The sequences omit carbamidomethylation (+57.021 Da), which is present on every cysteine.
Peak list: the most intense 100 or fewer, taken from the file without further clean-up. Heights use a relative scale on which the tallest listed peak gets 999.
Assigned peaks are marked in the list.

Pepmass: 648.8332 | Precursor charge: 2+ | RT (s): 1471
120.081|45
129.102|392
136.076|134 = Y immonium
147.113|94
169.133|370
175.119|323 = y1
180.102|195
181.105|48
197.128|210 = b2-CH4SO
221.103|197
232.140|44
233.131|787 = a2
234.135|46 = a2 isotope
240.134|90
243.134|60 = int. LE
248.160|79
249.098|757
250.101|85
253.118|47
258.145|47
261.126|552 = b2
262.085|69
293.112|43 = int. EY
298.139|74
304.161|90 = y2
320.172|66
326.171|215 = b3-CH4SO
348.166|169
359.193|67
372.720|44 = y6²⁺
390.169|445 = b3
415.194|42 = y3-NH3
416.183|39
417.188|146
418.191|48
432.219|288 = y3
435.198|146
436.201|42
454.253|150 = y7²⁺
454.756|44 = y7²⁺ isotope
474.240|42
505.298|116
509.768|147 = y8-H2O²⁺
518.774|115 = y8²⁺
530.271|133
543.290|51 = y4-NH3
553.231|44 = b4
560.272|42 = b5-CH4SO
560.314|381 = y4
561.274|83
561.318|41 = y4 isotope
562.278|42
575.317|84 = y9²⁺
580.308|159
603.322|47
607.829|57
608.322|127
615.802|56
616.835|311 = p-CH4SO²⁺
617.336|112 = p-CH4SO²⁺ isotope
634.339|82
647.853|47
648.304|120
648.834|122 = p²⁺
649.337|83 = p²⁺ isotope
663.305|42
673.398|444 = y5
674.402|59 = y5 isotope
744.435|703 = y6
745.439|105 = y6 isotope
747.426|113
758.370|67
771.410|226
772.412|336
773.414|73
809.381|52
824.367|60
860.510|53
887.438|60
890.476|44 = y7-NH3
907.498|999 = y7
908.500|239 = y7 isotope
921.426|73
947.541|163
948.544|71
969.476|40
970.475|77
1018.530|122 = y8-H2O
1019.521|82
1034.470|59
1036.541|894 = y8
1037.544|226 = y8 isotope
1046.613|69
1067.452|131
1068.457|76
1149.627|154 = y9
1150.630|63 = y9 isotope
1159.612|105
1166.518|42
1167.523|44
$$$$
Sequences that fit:
* M(+15.99)LEYALKQER, confident, 99%
Modified residues: oxidation on M1; Elemental formula: C56H93N15O18S; Theoretical neutral mass: 1295.6544 Da; Intensity explained: 58%; Order not shown by the fragments: none

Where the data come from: Species: Homo sapiens. Sample conditions: clinical group: histologically normal; time: fetal; material: heart; extract: basic reversed-phase peptide fractionation; method: basic reversed-phase fractionation, LTQ Orbitrap Elite; fraction: 10. The peptides come from proteins digested with trypsin. MS2 fragmentation method: HCD.